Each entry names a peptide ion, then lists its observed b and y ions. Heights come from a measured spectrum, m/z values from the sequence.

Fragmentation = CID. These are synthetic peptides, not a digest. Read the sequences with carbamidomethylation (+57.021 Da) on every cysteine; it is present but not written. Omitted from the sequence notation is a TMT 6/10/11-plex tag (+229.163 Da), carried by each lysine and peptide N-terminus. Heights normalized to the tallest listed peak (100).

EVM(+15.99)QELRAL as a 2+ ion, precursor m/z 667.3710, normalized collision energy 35
359.24	24	y3
458.28	14	b2
472.32	100	y4
488.27	2	y8^2
566.31	39	b7^2
601.37	20	y5
605.32	8	b3
729.43	5	y6
733.38	10	b4
862.42	60	b5
876.46	5	y7
975.50	15	b6

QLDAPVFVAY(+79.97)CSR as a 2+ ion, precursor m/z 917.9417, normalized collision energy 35
358.23	17	b1
418.16	1	y6^2
422.18	3	y3
471.31	12	b2
491.70	4	y7^2
541.23	17	y8^2
586.34	100	b3
589.76	36	y9^2
625.28	7	y10^2
657.38	29	b4
665.21	6	y4
682.79	4	y11^2
736.25	22	y5
739.33	3	y12^2
754.43	21	b5
835.32	14	y6
853.50	25	b6
982.39	22	y7
1000.57	12	b7
1081.45	9	y8
1099.63	16	b8
1170.67	12	b9
1178.51	34	y9
1249.54	72	y10
1364.57	12	y11
1413.70	2	b10
1477.65	9	y12
1660.76	3	b12

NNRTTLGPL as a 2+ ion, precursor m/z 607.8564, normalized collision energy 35
229.15	48	y2
286.18	27	y3
344.21	15	b1
358.21	8	b4^2
399.26	5	y4
408.73	27	b5^2
458.26	9	b2
465.27	44	b6^2
493.78	66	b7^2
500.31	8	y5
542.31	100	b8^2
601.36	7	y6
614.36	5	b3
715.40	2	b4
757.46	7	y7
816.45	10	b5
871.50	19	y8
929.54	27	b6
986.56	40	b7

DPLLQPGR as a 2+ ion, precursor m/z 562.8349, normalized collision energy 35
175.12	5	y1
229.13	1	y4^2
329.19	14	y3
345.20	93	b1
442.25	4	b2
457.25	5	y4
555.33	2	b3
570.34	6	y5
668.42	24	b4
683.42	3	y6
780.47	100	y7
796.48	47	b5
950.55	7	b7

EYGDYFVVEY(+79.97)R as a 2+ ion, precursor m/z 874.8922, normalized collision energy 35
359.21	28	b1
373.17	2	y5^2
418.15	39	y2
446.70	3	y6^2
522.28	15	b2
547.19	7	y3
579.30	10	b3
585.75	1	y8^2
614.26	4	y9^2
646.26	21	y4
694.32	100	b4
695.79	24	y10^2
745.33	16	y5
857.39	62	b5
892.40	15	y6
1004.46	40	b6
1055.46	91	y7
1103.52	44	b7
1170.49	6	y8
1202.59	32	b8
1227.51	17	y9
1331.64	43	b9
1390.57	37	y10
1574.67	13	b10

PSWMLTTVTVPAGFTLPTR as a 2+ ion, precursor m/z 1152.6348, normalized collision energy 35
373.22	3	y3
414.26	7	b2
486.30	2	y4
587.35	4	y5
600.33	21	b3
629.86	1	y12^2
730.91	2	y14^2
731.37	39	b4
734.42	2	y6
787.45	1	y15^2
791.44	5	y7
844.46	34	b5
862.48	4	y8
945.51	24	b6
959.53	100	y9
1046.55	19	b7
1058.60	21	y10
1159.65	29	y11
1246.67	19	b9
1258.72	25	y12
1345.74	8	b10
1359.76	32	y13
1442.79	3	b11
1460.81	43	y14
1513.83	1	b12
1573.89	28	y15
1704.94	18	y16
1891.01	6	y17
1932.05	1	b16
1978.05	3	y18

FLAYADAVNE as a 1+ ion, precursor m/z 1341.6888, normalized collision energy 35
377.24	2	b1
490.32	13	b2
561.36	24	b3
724.42	27	b4
795.46	23	b5
910.49	100	b6
981.52	73	b7
1080.59	72	b8
1194.64	28	b9